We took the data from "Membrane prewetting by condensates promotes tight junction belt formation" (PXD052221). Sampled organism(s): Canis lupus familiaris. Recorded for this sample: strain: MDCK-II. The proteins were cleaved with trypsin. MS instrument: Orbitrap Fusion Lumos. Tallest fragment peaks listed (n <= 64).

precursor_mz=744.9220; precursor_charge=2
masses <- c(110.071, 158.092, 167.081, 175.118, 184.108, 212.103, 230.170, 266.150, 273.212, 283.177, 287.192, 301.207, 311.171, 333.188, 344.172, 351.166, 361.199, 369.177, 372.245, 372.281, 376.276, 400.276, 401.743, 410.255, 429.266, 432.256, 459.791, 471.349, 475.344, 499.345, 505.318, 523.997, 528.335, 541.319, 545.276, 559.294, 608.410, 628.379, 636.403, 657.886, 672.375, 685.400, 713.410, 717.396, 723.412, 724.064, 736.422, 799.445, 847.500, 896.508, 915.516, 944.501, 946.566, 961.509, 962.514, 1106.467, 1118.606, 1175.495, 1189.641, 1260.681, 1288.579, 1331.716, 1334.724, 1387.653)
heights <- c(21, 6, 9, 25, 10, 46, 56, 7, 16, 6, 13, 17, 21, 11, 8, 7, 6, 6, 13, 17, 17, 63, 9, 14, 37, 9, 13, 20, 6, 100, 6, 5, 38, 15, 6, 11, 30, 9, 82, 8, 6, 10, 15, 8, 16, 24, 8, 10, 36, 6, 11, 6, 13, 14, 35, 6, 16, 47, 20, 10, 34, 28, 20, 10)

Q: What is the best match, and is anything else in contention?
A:
  [+229.1629]-AAGVPSTTITWR (firm)

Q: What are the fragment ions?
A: y1-NH3+ = 158.09, y1+ = 175.12, cleaved tag = 230.17, a1+ = 273.21, b1+ = 301.21, y2-NH3+ = 344.17, y2+ = 361.20, b2+ = 372.25, b3+ = 429.27, b4+ = 528.34, b8-H2O+ = 896.51, y8+ = 961.51

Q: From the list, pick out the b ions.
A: b1, b2, b3 and b4.

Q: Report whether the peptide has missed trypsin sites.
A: No missed sites.